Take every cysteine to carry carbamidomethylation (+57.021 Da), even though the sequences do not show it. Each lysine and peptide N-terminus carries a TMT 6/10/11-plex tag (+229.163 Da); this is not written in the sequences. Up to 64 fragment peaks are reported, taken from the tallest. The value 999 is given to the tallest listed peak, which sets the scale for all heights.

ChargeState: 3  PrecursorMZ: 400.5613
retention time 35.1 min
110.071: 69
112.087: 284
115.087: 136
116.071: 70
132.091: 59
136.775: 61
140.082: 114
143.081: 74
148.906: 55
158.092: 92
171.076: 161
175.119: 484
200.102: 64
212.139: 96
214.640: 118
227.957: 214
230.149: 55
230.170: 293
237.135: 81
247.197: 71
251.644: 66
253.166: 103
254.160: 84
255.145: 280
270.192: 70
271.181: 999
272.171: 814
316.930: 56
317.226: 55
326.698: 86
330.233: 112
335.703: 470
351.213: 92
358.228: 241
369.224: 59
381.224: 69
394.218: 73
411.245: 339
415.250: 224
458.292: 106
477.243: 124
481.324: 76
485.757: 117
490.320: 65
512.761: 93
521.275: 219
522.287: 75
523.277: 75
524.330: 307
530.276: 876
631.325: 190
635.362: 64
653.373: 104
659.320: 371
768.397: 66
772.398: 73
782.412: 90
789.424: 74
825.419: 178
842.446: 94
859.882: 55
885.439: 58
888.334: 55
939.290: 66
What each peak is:
  112.087 imm. R-17
  158.092 y(1)-17
  175.119 y(1)
  214.640 y(3)^2
  230.170 tag ion
  254.160 y(2)-18
  255.145 y(2)-17
  270.192 LR internal
  271.181 y(4)^2
  272.171 y(2)
  326.698 y(5)-18^2
  330.233 a(1)
  335.703 y(5)^2
  358.228 b(1)
  411.245 y(3)-17
  415.250 b(2)
  524.330 y(4)-17
  530.276 b(3)
  631.325 a(4)
  653.373 y(5)-17
  659.320 b(4)
  768.397 y(6)-17
  772.398 b(5)
  825.419 y(7)-17
  842.446 y(7)
Leading candidate: QGDELRPR
Estimated confidence: 99%
Close rivals: none in contention
Formula: C47[13C]4H87N16[15N]O16 | Intensity explained: 68% | Cleavages seen: 7 of 7 | Protein: EG:8D8.1 protein (fs(1)N, O76904) | Organism: Drosophila melanogaster | Measured neutral mass: 1198.662 Da | Stretches of unproven order: none

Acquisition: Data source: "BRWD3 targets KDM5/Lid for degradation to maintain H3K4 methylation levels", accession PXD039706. Sample organism: Drosophila melanogaster. Sample details: material: embryos; time: 18-24 h after egg laying; extract: anti-HA immunoprecipitation; mixed conditions: BRWD3-HA IP and Oregon-R control IP, 3 replicates each. Protein cleavage by trypsin. MS/MS on Orbitrap Fusion, fragmentation by HCD.